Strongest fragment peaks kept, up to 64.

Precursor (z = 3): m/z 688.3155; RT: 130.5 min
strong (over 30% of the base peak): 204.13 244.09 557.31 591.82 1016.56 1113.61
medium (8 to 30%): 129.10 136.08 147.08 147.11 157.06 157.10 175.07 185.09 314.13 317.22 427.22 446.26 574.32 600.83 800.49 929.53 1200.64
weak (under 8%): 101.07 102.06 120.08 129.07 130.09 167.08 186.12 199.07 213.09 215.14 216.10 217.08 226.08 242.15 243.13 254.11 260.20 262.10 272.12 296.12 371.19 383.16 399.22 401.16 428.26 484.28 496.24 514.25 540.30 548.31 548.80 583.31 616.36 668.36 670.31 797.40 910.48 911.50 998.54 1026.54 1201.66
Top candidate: GSMSDGSYSPDYSLAAVDLK
How sure: tentative, 55%
Alternative assignments: TTYDSAEEENKENLYAGK isolated at M+1 (speculative, 10%)
Assignments (first sequence): 136.08 is immonium Y | 129.10 is y1-H2O | 147.11 is y1 | 130.09 is y1-NH3 | 616.36 is y6 | 260.20 is y2

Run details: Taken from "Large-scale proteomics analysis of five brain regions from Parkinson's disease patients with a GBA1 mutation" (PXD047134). The biological material was derived from Homo sapiens. For digestion, trypsin was used. The spectra come from Q Exactive HF, and fragmentation was by HCD.